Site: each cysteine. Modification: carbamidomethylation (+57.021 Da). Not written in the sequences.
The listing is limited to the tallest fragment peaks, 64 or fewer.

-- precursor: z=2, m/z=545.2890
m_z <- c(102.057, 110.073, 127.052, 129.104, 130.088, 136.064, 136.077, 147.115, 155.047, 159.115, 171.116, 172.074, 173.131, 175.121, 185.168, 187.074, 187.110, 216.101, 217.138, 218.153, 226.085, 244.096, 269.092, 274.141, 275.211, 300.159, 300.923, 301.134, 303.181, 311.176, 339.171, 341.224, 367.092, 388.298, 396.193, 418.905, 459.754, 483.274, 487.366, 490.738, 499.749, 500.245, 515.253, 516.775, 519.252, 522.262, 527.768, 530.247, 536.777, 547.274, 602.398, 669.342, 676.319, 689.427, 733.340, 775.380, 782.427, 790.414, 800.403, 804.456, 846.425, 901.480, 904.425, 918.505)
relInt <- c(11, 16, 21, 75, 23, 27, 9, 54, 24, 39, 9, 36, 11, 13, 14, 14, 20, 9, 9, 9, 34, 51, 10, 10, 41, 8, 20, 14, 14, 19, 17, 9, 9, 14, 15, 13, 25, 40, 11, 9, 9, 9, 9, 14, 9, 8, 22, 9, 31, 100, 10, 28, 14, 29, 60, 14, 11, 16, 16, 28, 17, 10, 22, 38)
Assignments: 147.115: y1 +K | 275.211: y2 +K | 388.298: y3 +I | 487.366: y4 +V | 602.398: y5 +D | 689.427: y6 +S | 804.456: y7 +D | 918.505: y8 +N | 459.754: y8^2+ | 516.775: y9^2+ +N | 172.074: b2 +GN | 129.104: y1-18 | 130.088: y1-17 | 901.480: y8-17 | 155.047: b2-17 | 269.092: b3-17 | 536.777: parent-17^2+
Candidate: GNNDSDVIKK (confidence 0.99)
Elemental formula: C44H76N14O18 | Monoisotopic mass: 1088.5462 Da | Mass error: +15.8 ppm | Intensity explained: 35% | Bond coverage: 9 of 9 | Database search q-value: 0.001 | Measured neutral mass: 1088.563 Da | Termini: one end was not made by the enzyme | Stretches of unproven order: none

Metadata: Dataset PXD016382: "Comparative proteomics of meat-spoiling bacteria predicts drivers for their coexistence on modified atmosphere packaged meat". Conditions of this sample: material: bacterial cells; medium: meat simulation medium; time: exponential growth phase. The digest was prepared with trypsin. The spectra come from Q Exactive HF-X, and fragmentation was by HCD.